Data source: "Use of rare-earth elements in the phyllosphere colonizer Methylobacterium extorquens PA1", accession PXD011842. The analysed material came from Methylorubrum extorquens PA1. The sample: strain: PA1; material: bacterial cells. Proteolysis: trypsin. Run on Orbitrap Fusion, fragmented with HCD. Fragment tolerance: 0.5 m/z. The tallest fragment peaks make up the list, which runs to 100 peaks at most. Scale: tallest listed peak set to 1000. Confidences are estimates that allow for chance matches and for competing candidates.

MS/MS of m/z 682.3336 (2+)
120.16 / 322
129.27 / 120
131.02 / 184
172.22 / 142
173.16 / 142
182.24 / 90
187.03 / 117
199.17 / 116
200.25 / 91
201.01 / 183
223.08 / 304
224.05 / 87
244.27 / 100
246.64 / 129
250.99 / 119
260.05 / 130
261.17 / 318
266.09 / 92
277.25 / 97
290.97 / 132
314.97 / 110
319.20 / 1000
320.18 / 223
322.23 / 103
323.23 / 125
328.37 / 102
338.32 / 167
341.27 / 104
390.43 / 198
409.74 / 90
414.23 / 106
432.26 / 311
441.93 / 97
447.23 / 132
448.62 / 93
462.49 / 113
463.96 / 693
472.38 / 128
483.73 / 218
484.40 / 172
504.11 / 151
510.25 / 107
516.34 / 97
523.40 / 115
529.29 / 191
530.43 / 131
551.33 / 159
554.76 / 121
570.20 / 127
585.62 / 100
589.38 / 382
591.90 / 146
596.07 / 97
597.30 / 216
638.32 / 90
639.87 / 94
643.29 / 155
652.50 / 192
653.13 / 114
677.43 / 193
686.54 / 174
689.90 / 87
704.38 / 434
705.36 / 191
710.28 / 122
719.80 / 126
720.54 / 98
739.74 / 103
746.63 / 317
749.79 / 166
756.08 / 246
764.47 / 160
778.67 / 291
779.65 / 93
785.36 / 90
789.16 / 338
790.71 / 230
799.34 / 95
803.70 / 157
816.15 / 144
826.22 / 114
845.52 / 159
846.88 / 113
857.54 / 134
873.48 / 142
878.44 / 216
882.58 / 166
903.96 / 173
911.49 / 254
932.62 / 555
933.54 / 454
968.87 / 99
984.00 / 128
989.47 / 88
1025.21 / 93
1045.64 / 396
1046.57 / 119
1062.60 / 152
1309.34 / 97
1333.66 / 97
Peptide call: NGFIEVDTGQQR
Est. probability: 0.99
Formula: C57H90N18O21
Precursor error: -0.1 ppm
Share of listed intensity explained: 23%
Bond coverage: 5 of 11
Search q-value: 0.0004
Precursor neutral mass: 1362.653 Da
Order taken from the database: N1-G2, E5-V6, T8-R12
Fragment annotation:
y5 589.38
y6 704.38
y8 932.62
y9 1045.64
y9^2 523.40
b2 172.22
b3 319.20
b4 432.26
b4-H2O or y3-NH3 414.23
immonium F 120.16
y6 iso1 705.36
y9 iso1 1046.57